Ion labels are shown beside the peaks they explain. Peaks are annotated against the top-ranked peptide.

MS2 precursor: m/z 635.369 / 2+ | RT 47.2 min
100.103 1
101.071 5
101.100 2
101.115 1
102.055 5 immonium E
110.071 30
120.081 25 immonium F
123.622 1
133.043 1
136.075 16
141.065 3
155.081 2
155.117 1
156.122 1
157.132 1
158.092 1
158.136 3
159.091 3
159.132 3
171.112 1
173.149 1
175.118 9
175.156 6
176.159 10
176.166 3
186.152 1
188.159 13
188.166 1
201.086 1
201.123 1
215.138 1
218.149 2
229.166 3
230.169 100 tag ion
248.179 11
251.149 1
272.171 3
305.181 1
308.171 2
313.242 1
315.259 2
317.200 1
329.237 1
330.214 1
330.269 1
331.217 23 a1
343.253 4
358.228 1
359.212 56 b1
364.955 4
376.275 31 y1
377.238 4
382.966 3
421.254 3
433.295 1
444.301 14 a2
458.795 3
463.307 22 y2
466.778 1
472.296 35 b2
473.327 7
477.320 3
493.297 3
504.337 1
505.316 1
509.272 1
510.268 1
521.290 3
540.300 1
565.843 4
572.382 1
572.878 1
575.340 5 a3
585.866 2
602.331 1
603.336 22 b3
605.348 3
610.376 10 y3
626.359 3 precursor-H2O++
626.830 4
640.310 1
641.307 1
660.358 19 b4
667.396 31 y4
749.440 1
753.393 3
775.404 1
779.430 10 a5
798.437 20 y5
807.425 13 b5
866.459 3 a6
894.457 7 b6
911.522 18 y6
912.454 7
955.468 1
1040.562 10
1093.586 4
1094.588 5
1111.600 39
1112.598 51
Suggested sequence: [+229.1629]-ELMGFSK[+229.1629]
How sure: 0.99
Modifications: a TMT 6/10/11-plex tag on the N-terminus and a TMT 6/10/11-plex tag on K7
Elemental formula: C52[13C]8H98N10[15N]2O15S
Matched intensity: 58%
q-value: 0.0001
Source protein: Structural maintenance of chromosomes protein 4 (SMC4, Q9NTJ3)
Location: 484-490
Measured neutral mass: 1268.723 Da
Stretches of unproven order: none

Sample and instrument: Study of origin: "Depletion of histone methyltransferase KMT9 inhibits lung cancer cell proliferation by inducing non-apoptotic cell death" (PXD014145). The biological source of the sample is Homo sapiens. Conditions of this sample: strain: A549; material: cells; time: 3 days after transfection; medium: DMEM with 10% fetal calf serum; mixed conditions: siControl and siKMT9alpha knock-down, 4 replicates each. The protease here was trypsin. Recorded with HCD fragmentation (instrument: Q Exactive).